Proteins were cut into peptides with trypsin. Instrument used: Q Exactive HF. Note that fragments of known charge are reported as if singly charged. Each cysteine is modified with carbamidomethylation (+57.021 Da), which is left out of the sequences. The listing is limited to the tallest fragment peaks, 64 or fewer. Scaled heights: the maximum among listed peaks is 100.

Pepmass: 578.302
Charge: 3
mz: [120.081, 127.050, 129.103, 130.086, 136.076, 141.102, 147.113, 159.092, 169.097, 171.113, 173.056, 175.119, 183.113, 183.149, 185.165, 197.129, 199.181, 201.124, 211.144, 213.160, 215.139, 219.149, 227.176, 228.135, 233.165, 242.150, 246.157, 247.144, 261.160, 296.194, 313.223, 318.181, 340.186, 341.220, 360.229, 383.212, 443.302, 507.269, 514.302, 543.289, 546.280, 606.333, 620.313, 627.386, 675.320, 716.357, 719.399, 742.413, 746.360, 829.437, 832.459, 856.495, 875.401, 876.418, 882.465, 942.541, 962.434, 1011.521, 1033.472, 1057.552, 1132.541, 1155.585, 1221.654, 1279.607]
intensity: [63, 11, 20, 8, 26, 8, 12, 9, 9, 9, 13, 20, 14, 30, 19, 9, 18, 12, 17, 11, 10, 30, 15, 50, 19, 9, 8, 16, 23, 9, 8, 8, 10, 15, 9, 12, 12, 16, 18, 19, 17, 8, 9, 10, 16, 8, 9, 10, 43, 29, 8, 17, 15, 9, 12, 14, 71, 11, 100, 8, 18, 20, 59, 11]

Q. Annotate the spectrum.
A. 175.12 is y1, 246.16 is y2, 383.21 is y3, 546.28 is y4, 675.32 is y5, 746.36 is y6, 875.40 is y7, 962.43 is y8, 1033.47 is y9, 1132.54 is y10, 1279.61 is y11, 228.14 is b3, 341.22 is b4, 829.44 is y15-H2O^2, 313.22 is a4, 171.11 is AV internal, 185.17 is VL-CO internal, 199.18 is LL-CO internal, 213.16 is VL internal, 219.15 is FV-CO internal, 227.18 is LL internal, 233.17 is LF-CO internal, 247.14 is FV internal, 261.16 is LF internal, 318.18 is FVA internal, 360.23 is LFV internal, 120.08 is imm F, 136.08 is imm Y

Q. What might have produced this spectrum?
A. GAVLLFVASEAEYHAR
Probability correct: 90%

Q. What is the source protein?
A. Mitochondrial DNA replication protein YHM2 (SMACR_02400, A0A8S8ZH28), residues 91 to 106.

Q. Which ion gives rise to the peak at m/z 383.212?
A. The ion observed at m/z 383.212 is y3. It represents the last 3 residues (HAR), charge 1+.

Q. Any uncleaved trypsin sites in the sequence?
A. There are none.

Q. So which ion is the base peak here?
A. m/z 1033.472 is due to y9, that is, the last 9 residues (ASEAEYHAR), charge 1+.